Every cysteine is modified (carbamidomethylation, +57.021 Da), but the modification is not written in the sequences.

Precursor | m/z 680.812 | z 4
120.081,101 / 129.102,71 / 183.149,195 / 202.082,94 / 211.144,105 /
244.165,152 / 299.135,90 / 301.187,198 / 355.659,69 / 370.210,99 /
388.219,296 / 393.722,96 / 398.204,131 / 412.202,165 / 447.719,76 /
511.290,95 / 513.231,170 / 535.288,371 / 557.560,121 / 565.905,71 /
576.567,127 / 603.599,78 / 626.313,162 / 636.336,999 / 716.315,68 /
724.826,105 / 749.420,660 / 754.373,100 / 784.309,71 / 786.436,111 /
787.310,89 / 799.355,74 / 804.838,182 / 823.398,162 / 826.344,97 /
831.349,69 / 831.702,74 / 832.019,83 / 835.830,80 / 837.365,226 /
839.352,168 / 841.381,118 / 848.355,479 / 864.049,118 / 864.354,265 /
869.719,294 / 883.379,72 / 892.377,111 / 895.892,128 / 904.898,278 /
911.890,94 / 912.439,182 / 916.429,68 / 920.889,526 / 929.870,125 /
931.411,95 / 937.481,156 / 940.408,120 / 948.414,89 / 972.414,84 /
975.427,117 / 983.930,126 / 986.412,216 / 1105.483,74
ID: LPSNVDQSALSCSLSADGMLTFSGPK, carrying a calcium ion in place of two protons (+37.947 Da) at an undetermined site, probability 90%
Protein match: Alpha-crystallin A chain (CRYAA, P02470)
Taxon: Bos taurus
Neutral mass: 2719.219 Da
Assignments: 244.165 y2 +PK | 301.187 y3 +G | 388.219 y4 +S | 535.288 y5 +F | 636.336 y6 +T | 749.420 y7 +L | 937.481 y9 +GM | 724.826 y14 2+ | 804.838 y15 2+ +C | 848.355 y16 2+ +S | 904.898 y17 2+ +L | 940.408 y18 2+ +A | 983.930 y19 2+ +S | 1105.483 y21 2+ +DQ | 211.144 b2 +LP | 511.290 b5 +SNV | 626.313 b6 +D | 754.373 b7 +Q | 912.439 b9 +SA | 129.102 y1-H2O | 370.210 y4-H2O | 716.315 y14-NH3 2+ | 839.352 y16-H2O 2+ | 895.892 y17-H2O 2+ | 931.411 y18-H2O 2+ | 975.427 y19-NH3 2+ | 823.398 b8-H2O | 183.149 a2 | 202.082 internal-SN | 299.135 internal-PSN | 398.204 internal-PSNV | 513.231 internal-PSNVD | 120.081 immonium F

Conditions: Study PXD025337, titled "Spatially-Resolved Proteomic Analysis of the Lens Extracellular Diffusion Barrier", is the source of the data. Species of origin: Bos taurus. Conditions of this sample: material: lens cortex (laser capture microdissected). Cleaved with trypsin. Measured on Q Exactive Plus (HCD).